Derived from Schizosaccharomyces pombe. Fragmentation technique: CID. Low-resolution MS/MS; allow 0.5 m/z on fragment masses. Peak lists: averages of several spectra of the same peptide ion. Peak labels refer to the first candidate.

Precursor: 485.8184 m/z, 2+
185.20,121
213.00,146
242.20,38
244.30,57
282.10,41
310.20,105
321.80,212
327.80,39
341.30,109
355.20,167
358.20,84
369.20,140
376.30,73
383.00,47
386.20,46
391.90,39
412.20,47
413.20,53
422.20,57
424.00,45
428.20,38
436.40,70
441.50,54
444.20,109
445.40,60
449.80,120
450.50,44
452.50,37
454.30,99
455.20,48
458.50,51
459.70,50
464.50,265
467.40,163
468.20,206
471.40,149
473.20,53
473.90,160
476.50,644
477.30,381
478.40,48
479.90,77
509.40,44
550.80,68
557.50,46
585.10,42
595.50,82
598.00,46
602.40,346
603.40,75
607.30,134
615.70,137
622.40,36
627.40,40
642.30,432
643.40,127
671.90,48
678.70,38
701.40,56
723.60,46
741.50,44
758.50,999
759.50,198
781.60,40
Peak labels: a2 at 185.20; b2 at 213.00; a3 at 242.20; y3-H2O at 358.20; b4 at 369.20; y3 at 376.30; a5 at 454.30; p-H2O(2+) at 476.50; b6 at 595.50; y5 at 602.40; y5 M+1 at 603.40; y6 at 701.40; b7 at 723.60; y7-NH3 at 741.50; y7 at 758.50; y7 M+1 at 759.50
Potential peptides: {"VIGVLLQTK": "99%"}
Mods: none
Molecular formula: C45H83N11O12
Share of listed intensity explained: 41%
Backbone bonds with an ion: 5 of 8
Protein match: Histone-lysine N-methyltransferase, H3 lysine-36 specific (set2, O14026)
Location: 385-393